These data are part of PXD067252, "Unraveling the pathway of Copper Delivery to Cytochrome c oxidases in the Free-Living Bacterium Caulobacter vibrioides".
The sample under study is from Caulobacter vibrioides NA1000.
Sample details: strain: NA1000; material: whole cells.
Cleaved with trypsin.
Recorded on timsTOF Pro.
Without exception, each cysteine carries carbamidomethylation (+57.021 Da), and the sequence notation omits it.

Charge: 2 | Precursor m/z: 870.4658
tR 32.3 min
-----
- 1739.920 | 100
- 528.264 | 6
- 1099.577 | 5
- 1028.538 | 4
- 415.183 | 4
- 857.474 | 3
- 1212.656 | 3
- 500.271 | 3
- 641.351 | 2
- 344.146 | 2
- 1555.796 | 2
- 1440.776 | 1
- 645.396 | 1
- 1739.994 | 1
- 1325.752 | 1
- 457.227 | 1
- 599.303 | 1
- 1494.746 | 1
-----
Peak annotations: y6 (645.396), y8 +PD (857.474), y10 +GN (1028.538), y11 +A (1099.577), y12 +I (1212.656), y13 +L (1325.752), y14 +D (1440.776), y15 +D (1555.796), b4 (415.183), b5 +L (528.264), b6 +I (641.351), b15 (1494.746), y5-NH3 (500.271), precursor (1739.920), internal IDD (344.146), internal IDDL (457.227)
Proposed peptide: AIDDLIAGNPDKAEAVK
Chance of being right: 99%
Error: +4.0 ppm; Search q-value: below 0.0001; Species: Caulobacter vibrioides; Neutral mass: 1738.917 Da; Residues the ladder does not order: A1-I2, G8-N9, P10-D11, K12-A15, V16-K17